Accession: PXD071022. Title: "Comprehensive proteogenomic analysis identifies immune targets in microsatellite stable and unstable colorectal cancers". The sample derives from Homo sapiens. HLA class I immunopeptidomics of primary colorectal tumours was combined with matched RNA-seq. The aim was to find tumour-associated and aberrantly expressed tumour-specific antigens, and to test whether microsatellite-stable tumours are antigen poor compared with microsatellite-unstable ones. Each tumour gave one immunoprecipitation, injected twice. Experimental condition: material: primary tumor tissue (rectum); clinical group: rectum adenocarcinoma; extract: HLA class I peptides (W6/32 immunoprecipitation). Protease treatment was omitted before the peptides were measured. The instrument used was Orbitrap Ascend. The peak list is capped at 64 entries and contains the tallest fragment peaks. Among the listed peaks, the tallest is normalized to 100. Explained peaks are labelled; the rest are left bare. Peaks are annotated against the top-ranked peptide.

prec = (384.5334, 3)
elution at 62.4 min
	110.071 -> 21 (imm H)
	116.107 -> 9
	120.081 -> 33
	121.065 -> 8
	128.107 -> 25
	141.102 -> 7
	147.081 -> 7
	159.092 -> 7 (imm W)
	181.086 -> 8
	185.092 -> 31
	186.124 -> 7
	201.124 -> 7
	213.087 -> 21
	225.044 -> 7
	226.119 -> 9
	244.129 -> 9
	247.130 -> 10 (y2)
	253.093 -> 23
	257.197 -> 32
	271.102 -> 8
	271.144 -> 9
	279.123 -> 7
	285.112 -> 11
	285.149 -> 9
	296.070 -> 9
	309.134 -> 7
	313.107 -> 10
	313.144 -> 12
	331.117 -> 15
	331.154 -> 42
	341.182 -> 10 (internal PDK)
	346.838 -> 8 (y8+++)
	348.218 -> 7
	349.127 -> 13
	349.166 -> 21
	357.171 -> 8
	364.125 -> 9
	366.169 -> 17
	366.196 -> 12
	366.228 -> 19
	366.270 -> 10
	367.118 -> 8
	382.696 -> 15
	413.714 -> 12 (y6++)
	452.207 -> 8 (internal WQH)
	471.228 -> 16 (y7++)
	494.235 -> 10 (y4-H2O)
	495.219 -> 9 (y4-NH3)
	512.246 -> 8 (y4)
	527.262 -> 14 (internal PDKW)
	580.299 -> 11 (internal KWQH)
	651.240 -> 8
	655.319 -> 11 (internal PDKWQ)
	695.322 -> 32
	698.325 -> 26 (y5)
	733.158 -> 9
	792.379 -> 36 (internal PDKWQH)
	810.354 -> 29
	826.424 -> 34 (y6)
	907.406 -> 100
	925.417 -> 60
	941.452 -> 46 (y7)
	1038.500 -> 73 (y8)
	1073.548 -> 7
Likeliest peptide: LPDKWQHDL
Probability correct: 0.99
PTMs: none; Monoisotopic mass: 1150.5771 Da; Cleavages seen: 6 of 8; Protein match: THO complex subunit 4 (ALYREF, Q86V81); Observed mass: 1150.578 Da